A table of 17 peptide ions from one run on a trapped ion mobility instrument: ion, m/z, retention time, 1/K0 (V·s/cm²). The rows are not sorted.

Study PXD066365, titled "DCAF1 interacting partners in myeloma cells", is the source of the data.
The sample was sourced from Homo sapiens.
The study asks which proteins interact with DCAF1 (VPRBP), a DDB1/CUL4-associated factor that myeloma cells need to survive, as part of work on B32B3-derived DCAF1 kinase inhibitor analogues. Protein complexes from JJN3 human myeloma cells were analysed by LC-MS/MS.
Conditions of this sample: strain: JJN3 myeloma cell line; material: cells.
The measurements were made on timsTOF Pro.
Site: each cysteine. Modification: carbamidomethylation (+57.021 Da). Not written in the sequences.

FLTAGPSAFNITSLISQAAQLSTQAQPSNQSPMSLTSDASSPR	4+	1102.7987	115.8	1.122
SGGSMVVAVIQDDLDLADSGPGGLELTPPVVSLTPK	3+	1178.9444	117.5	1.138
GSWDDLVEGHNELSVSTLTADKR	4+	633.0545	88.5	0.894
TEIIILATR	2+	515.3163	72.1	0.873
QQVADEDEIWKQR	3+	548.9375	55.2	0.819
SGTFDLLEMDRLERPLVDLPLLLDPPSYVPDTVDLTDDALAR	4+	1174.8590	118.0	1.122
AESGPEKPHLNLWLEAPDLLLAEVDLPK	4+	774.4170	111.3	1.050
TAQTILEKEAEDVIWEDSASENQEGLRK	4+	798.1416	93.9	0.986
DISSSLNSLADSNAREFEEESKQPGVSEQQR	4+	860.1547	88.9	0.964
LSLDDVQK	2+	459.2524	51.0	0.805
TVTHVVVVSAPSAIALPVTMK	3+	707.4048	90.8	1.007
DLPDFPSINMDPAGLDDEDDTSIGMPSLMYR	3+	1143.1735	113.2	1.085
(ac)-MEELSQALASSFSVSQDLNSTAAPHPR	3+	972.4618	113.5	1.198
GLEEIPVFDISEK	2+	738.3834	96.4	0.960
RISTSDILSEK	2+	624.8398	49.3	0.911
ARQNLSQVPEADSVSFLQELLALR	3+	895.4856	111.6	1.044
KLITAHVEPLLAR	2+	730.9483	58.3	1.064